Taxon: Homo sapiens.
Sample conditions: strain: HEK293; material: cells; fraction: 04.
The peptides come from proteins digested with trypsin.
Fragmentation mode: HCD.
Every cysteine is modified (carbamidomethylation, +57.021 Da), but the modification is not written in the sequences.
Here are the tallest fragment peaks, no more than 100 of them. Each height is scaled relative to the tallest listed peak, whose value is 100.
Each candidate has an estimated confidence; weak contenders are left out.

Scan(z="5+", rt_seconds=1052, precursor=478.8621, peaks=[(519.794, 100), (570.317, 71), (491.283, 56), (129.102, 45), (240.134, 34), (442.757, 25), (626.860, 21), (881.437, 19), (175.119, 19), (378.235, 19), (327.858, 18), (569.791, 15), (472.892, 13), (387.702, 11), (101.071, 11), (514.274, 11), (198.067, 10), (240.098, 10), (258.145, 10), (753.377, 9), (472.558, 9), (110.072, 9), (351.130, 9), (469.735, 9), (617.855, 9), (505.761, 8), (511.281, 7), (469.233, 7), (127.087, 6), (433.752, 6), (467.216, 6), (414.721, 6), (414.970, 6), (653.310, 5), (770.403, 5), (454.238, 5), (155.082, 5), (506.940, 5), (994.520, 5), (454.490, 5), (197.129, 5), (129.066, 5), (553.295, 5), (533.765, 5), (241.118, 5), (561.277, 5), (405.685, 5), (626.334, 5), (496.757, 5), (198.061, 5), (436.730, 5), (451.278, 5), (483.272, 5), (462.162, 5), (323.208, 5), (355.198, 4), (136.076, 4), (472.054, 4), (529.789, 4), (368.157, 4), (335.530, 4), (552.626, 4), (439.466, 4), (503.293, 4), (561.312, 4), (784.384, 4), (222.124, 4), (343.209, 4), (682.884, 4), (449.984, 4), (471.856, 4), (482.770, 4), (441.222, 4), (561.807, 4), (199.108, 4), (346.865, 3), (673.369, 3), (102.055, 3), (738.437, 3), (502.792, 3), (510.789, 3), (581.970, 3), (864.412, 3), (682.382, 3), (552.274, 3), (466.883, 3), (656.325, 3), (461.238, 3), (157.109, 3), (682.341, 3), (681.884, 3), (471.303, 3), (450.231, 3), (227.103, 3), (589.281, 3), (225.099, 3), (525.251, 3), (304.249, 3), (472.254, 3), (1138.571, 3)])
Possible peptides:
  KEPPKEETAQLTGPEAGRKPAR (99%)
PTMs: none; Monoisotopic mass: 2389.2714 Da; Error: +1.1 ppm; Share of listed intensity explained: 60%; Protein: Protein PRRC2A (PRRC2A, P48634); Location: 883-904; Protein's organism: Homo sapiens; Observed mass: 2389.274 Da
Matched peaks: y10²⁺ 519.794, y11²⁺ 570.317, y9²⁺ 491.283, b2-H2O 240.134, y8²⁺ 442.757, y12²⁺ 626.860, y1 175.119, y7²⁺ 378.235, y9³⁺ 327.858, b10²⁺ 569.791, Imm-Q 101.071, b2 258.145, y12-H2O²⁺ 617.855, b9²⁺ 505.761, y10-NH3²⁺ 511.281, internal GP-CO 127.087, y8-H2O²⁺ 433.752, internal GP 155.082, internal AG 129.066, b2-NH3 241.118, b10-NH3²⁺ 561.277, b11²⁺ 626.334, b9-H2O²⁺ 496.757, internal PPK 323.208, b3 355.198, y3 343.209, y13-NH3²⁺+i 682.884, y9-NH3²⁺ 482.770, y11-NH3²⁺ 561.807, internal EP-CO 199.108, y10³⁺ 346.865, Imm-E 102.055, y7-NH3 738.437, y10-H2O²⁺ 510.789, y13-NH3²⁺ 682.382, internal PKEETA 656.325, b8-H2O²⁺ 461.238, y1-H2O 157.109, internal PPKEET 682.341, y13-H2O²⁺ 681.884, y4 471.303, internal EP 227.103, b10 1138.571